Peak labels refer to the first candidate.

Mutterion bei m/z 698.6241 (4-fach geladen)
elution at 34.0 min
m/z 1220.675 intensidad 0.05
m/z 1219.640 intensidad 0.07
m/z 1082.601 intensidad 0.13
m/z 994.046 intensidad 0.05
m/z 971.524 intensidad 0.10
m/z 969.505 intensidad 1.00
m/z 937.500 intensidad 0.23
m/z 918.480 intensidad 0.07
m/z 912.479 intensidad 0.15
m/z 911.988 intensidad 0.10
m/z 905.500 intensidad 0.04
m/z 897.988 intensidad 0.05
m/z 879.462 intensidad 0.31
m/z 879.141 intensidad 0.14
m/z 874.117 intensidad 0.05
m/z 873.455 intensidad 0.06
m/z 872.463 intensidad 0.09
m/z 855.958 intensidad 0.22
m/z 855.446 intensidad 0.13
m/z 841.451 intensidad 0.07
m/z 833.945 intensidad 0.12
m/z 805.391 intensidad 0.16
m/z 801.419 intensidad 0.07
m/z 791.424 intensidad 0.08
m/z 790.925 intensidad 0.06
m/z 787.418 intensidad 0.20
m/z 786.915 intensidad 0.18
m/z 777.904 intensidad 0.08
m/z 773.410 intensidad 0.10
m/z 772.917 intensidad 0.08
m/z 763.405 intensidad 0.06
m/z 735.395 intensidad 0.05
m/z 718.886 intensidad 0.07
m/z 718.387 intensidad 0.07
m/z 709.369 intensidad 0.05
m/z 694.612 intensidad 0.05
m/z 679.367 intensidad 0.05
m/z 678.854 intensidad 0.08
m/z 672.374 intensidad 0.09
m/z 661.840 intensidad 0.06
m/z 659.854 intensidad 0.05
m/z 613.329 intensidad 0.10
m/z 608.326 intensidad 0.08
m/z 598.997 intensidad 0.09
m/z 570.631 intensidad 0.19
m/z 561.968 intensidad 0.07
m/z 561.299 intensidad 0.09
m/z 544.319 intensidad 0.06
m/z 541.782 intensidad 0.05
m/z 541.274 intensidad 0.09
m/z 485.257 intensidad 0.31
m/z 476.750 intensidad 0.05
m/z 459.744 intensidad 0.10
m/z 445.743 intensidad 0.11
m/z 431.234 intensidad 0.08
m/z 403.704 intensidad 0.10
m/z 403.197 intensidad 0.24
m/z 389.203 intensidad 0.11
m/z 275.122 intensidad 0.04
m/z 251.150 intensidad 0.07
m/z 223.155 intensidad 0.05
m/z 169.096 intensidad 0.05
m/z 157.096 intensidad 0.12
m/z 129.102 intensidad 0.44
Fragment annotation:
mz,ion
431.234,y(3) +QQR
544.319,y(4) +L
672.374,y(5) +Q
801.419,y(6) +E
872.463,y(7) +A
969.505,y(8) +P
485.257,y(8)^2+
1082.601,y(9) +L
1219.640,y(10) +H
678.854,y(11)^2+ +H
735.395,y(12)^2+ +L
855.958,y(14)^2+ +LQ
937.500,y(15)^2+ +Y
994.046,y(16)^2+ +I
879.141,y(22)^3+
157.096,b(2) +GV
805.391,b(8)
403.197,b(8)^2+
918.480,b(9) +I
459.744,b(9)^2+
541.274,b(10)^2+ +Y
661.840,b(12)^2+ +LQ
718.387,b(13)^2+ +L
786.915,b(14)^2+ +H
855.446,b(15)^2+ +H
570.631,b(15)^3+
911.988,b(16)^2+ +L
608.326,b(16)^3+
476.750,y(8)-NH3^2+
790.925,y(13)-NH3^2+
709.369,b(13)-H2O^2+
777.904,b(14)-H2O^2+
129.102,a(2)
169.096,PA internal
223.155,HI-CO internal
251.150,HI internal
275.122,HH internal
718.886,b(13)^2+ isotope
787.418,b(14)^2+ isotope
791.424,y(13)-NH3^2+ isotope
Candidate: GVGPNKDHIYLQLHHLPAEQLQQR 99%
Theoretical neutral mass: 2790.4678 Da | Explained intensity: 72% | Backbone bonds with an ion: 14 of 23 | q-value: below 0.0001 | Stretches of unproven order: G1-V2, G3-H8, L11-Q12, Q22-R24

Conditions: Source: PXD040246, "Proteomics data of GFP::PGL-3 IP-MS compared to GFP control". organism=Caenorhabditis elegans. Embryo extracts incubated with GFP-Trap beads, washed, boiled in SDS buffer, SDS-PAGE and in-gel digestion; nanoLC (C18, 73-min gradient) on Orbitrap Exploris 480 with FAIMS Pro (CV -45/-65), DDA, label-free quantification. Sample conditions: material: embryos; treatment: heat stress (26 °C); extract: GFP-Trap immunoprecipitation. Proteins were proteolysed with trypsin. The fragmentation method was HCD, and the measurements were made on Orbitrap Exploris 480.